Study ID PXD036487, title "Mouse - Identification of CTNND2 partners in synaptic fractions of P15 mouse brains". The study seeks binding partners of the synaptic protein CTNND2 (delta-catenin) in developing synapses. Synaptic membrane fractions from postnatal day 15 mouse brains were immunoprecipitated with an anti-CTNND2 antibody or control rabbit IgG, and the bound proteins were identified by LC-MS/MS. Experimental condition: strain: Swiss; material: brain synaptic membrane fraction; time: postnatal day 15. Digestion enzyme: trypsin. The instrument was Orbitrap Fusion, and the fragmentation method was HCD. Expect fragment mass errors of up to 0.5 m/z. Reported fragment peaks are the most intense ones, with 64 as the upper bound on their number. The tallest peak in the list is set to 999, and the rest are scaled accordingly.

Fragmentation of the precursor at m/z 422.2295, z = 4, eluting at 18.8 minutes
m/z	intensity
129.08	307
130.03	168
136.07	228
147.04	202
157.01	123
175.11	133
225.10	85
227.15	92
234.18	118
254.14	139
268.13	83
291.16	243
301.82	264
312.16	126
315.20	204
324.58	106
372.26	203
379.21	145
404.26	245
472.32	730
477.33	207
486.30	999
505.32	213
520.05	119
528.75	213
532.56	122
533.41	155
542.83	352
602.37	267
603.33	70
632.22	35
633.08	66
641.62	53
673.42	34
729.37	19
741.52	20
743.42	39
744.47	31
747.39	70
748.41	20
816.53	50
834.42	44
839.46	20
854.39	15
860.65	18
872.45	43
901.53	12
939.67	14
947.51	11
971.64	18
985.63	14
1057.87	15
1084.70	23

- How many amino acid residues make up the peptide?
  Its length is 15 residues.

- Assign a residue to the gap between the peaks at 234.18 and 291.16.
  The spacing comes out at 56.98. That corresponds to glycine (G), residue mass 57.02.

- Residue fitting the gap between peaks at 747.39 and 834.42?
  The two peaks differ by 87.03; this matches serine (S), residue mass 87.03.

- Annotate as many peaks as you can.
  147.04	y1
234.18	y2
291.16	y3
404.26	y4
505.32	y5
602.37	y6
301.82	y6++
372.26	b3
268.13	b4++
747.39	b6
834.42	b7
486.30	b8++
324.58	b8+++
1084.70	b9
542.83	b9++
129.08	y1-H2O
227.15	b2-NH3
816.53	b7-H2O
477.33	b8-H2O++
633.08	b11-H2O++
136.07	Imm-Y
603.33	y6 M+1
748.41	b6 M+1

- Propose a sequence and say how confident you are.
  SRKYPDSHLPTLGSK
Match probability: 99%

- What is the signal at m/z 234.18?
  Peak at m/z 234.18, assigned y2: the last 2 residues (SK), charge 1+.